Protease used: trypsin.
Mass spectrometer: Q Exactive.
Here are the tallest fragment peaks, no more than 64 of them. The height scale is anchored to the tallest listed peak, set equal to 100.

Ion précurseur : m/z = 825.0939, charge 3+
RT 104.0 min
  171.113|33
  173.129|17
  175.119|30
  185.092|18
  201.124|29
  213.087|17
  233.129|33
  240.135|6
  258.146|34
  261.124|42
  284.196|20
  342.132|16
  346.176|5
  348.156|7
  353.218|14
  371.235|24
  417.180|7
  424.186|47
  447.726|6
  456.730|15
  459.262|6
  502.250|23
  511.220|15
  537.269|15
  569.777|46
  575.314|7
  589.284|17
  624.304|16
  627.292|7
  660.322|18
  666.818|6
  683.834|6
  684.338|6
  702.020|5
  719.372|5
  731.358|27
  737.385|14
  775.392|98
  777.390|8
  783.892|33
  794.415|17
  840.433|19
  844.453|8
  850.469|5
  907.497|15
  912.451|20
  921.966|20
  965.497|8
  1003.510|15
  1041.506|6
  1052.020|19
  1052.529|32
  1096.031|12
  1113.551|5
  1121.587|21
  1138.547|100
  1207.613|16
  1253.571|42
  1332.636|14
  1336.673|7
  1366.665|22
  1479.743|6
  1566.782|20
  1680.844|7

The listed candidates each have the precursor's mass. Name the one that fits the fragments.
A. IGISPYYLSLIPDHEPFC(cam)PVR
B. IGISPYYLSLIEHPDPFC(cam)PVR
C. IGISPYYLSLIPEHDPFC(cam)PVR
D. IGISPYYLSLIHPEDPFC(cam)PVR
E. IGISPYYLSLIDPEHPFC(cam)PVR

E - IGISPYYLSLIDPEHPFC(cam)PVR.

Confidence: very high, 99%
Peaks accounted for: {"1138.547": "y9", "775.392": "y6", "424.186": "int. PYY", "569.777": "y9 2+", "1253.571": "y10", "261.124": "int. PY", "258.146": "int. GIS", "233.129": "int. PY-CO", "783.892": "y13 2+", "171.113": "b2", "1052.529": "b18 2+ isotope", "175.119": "y1", "201.124": "int. IS", "1366.665": "y11", "921.966": "y15 2+", "1566.782": "y13", "284.196": "b3", "912.451": "y7", "1052.020": "b18 2+", "840.433": "y14 2+", "185.092": "int. SP", "794.415": "b7", "213.087": "int. DP", "173.129": "int. IS-CO", "624.304": "int. PYYLS", "342.132": "int. DPE", "537.269": "int. PYYL", "456.730": "y7 2+", "907.497": "b8", "511.220": "int. SPYY", "737.385": "int. PYYLSL", "353.218": "b4-H2O", "627.292": "y10 2+", "348.156": "int. SPY", "684.338": "y11 2+ isotope", "1041.506": "y8", "683.834": "y11 2+", "1479.743": "y12", "240.135": "int. GIS-H2O"}
Probably co-isolated: AMTPDSEIWLPDEFLAASPEEK, charge 3, m/z 826.06; its peaks: y4 502.250, y5 589.284, y6 660.322, y7 731.358, y12 1332.636